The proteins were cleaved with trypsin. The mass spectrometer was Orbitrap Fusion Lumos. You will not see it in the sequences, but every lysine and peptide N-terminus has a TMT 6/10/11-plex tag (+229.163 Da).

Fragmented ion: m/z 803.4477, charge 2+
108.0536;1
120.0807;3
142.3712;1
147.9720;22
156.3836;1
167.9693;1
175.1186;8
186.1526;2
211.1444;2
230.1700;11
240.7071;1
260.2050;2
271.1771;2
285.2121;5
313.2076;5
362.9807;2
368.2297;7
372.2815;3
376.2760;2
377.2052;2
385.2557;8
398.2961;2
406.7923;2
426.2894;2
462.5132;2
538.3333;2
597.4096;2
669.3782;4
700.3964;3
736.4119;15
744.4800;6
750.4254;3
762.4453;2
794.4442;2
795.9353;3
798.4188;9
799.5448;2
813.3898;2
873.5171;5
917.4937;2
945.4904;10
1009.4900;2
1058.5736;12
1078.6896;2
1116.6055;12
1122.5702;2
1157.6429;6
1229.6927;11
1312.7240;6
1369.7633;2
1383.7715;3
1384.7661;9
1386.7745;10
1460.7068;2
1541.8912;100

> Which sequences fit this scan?
M[+15.9949]LGGEEFLVPLR
ID confidence: high

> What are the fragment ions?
[(120.0807, "immonium F"), (175.1186, "y1"), (230.1700, "tag ion"), (271.1771, "y2-NH3"), (368.2297, "y3-NH3"), (377.2052, "b1"), (385.2557, "y3"), (426.2894, "b2-CH4SO"), (597.4096, "y5"), (669.3782, "b5-CH4SO"), (744.4800, "y6"), (794.4442, "prec-H2O(2+)"), (798.4188, "b6-CH4SO"), (873.5171, "y7"), (945.4904, "b7-CH4SO"), (1009.4900, "b7"), (1058.5736, "b8-CH4SO"), (1116.6055, "y10"), (1122.5702, "b8"), (1157.6429, "b9-CH4SO"), (1229.6927, "y11")]

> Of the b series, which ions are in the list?
b1, b7 and b8.

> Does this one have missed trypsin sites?
Zero.

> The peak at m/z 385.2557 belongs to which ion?
m/z 385.2557 represents y3, namely the last 3 residues (PLR), charge 1+.